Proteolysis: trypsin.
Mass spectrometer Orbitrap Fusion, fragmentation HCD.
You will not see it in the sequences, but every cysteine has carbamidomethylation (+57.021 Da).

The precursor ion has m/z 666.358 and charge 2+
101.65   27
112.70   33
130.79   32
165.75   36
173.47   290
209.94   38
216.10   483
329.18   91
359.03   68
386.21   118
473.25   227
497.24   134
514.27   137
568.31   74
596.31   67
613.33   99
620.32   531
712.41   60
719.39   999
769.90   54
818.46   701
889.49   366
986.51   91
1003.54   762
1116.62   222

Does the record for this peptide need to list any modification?
Nope.

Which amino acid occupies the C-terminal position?
R, arginine.

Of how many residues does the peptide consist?
Number of residues: 12.

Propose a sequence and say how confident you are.
TNINAVVFSPNR, probability 99%

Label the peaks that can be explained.
ion	m/z
y6	719.39
y9	1003.54
y7	818.46
y5	620.32
b2	216.10
y8	889.49
y4	473.25
y10	1116.62
b5	514.27
b5-NH3	497.24
y3	386.21
b6	613.33
y9-NH3	986.51
b3	329.18
b6-NH3	596.31
b7	712.41

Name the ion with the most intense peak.
Peak at m/z 719.39, assigned y6: the last 6 residues (VFSPNR), charge 1+.

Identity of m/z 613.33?
At m/z 613.33: b6, corresponding to the first 6 residues (TNINAV), charge 1+.

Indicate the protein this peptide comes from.
RACK1 Cpc2 (cpc2, B6K8C2), residues 234 to 245.

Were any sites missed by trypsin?
Missed sites: 0.